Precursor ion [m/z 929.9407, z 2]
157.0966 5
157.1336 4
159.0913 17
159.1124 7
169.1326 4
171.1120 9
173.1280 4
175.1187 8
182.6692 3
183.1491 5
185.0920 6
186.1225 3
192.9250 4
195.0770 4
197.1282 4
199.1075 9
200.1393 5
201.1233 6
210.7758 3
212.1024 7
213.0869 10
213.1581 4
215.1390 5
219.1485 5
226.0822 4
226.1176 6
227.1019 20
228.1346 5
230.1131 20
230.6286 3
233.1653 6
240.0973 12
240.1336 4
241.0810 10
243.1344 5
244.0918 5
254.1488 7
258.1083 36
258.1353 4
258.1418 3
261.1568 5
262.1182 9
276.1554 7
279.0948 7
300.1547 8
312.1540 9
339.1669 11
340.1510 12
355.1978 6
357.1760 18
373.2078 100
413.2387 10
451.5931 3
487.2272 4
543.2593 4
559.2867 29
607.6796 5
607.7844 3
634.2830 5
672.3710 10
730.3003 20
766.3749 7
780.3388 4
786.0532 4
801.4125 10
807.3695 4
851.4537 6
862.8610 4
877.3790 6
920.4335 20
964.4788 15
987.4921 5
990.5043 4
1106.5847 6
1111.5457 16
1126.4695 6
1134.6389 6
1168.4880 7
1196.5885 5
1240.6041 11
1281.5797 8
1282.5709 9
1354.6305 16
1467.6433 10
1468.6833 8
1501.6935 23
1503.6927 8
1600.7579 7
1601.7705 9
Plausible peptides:
1. EEVFNEFYELWPEK	90%
PTMs: none
Chemical formula: C89H119N17O27
Theoretical neutral mass: 1857.8461 Da
Mass error: +11.1 ppm
Bonds covered: 10 of 13
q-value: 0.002
Residues whose order the peaks leave open: N5-E6, E13-K14
Assigned peaks: y3 373.2078, y4 559.2867, y11 1501.6935, b6-H2O 730.3003, internal PE 227.1019, imm. W 159.0913, y10 1354.6305, y8 1111.5457, y7 964.4788, b3-H2O 340.1510, y6 801.4125, b2-H2O 241.0810, y5 672.3710, internal PE-CO 199.1075, y12 isotope 1601.7705, internal FN 262.1182, b10-H2O 1282.5709, y2 276.1554, y12 1600.7579, b7-H2O 877.3790, y3-H2O 355.1978, internal EL 243.1344, internal EL-CO 215.1390, internal NE 244.0918, internal NE-H2O 226.0822, y2-H2O 258.1418

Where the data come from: The biological source of the sample is Nicotiana benthamiana. Sample details: material: leaf; treatment: biotin labelling; time: 2 h; extract: streptavidin enrichment of biotinylated proteins. The proteins had been digested by trypsin. These are HCD spectra acquired on Q Exactive.